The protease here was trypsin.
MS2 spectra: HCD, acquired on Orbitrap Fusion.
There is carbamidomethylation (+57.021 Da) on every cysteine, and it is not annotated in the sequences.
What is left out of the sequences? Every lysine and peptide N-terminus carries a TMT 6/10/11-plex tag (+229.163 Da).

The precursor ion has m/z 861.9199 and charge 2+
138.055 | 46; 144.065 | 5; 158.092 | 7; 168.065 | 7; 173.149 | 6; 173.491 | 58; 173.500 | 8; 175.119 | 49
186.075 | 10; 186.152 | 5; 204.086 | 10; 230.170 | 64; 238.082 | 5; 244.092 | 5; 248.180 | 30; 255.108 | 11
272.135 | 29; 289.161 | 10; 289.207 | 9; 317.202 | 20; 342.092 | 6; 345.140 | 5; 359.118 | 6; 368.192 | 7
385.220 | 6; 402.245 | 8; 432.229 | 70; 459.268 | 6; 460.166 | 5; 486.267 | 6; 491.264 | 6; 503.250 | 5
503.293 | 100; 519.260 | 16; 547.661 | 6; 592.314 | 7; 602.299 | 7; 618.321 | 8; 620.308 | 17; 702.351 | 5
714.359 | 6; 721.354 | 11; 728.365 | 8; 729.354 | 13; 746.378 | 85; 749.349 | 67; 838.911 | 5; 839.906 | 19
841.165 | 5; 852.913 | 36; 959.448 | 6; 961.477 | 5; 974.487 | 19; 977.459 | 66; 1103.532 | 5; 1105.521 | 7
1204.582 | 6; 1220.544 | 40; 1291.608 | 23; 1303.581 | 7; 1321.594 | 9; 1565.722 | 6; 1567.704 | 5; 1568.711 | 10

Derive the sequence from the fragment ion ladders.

Taking the precursor at m/z 861.9199 with its charge of 2+, we get a neutral mass of 1721.825 Da.

Start at 19.018 (water plus a proton) and follow the y series from the C-terminus:
y1 175.119: +156.101 = R
y2 289.161: +114.042 = N
y3 402.245: +113.084 = L/I
y4 503.293: +101.048 = T
y5 618.321: +115.028 = D
y6 746.378: +128.057 = Q
y8 974.487: +228.109 = a gap that fits D + L/I, or E + V, or M + P (order open)
y9 1103.532: +129.045 = E
y10 1204.582: +101.050 = T
y11 1291.608: +87.026 = S
Last y ion to whole peptide (MH+): 431.22 = a gap that fits A + M, or D + S, after taking off the terminal +229.16 (order open)

Reading from the N-terminal end, the b series starts at a proton (1.007):
b1 317.202: +316.195 = S with the terminal +229.16
b2 432.229: +115.027 = D
b3 519.260: +87.031 = S
b4 620.308: +101.048 = T
b5 749.349: +129.041 = E
b7 977.459: +228.110 = a gap that fits D + L/I, or E + V, or M + P (order open)
b8 1105.521: +128.062 = Q
b9 1220.544: +115.023 = D
b10 1321.594: +101.050 = T
Spacing between the final b ion and MH+ minus water: 383.23 = a gap, not read here

These singly charged ions give only part of the sequence: SDSTE[gap 228.110]QDTLNR. L = Leu or Ile.

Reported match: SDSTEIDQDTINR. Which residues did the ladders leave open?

ID weighs 228.111, for the gap of 228.110.
Its calculated mass is 1721.827 Da, and the precursor gives 1721.825.

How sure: firm, 99%
Labelled peaks: 158.092 = y_1-NH3+ | 175.119 = y_1+ | 230.170 = tag ion | 244.092 = int. DQ | 272.135 = y_2-NH3+ | 289.161 = y_2+ | 289.207 = a_1+ | 317.202 = b_1+ | 345.140 = int. QDT | 359.118 = int. DQD | 385.220 = y_3-NH3+ | 402.245 = y_3+ | 432.229 = b_2+ | 460.166 = int. DQDT | 486.267 = y_4-NH3+ | 491.264 = a_3+ | 503.293 = y_4+ | 519.260 = b_3+ | 592.314 = a_4+ | 602.299 = b_4-H2O+ | 618.321 = y_5+ | 620.308 = b_4+ | 721.354 = a_5+ | 728.365 = y_6-H2O+ | 729.354 = y_6-NH3+ | 746.378 = y_6+ | 749.349 = b_5+ | 852.913 = prec-H2O++ | 959.448 = b_7-H2O+ | 974.487 = y_8+ | 977.459 = b_7+ | 1103.532 = y_9+ | 1105.521 = b_8+ | 1204.582 = y_10+ | 1220.544 = b_9+ | 1291.608 = y_11+ | 1303.581 = b_10-H2O+ | 1321.594 = b_10+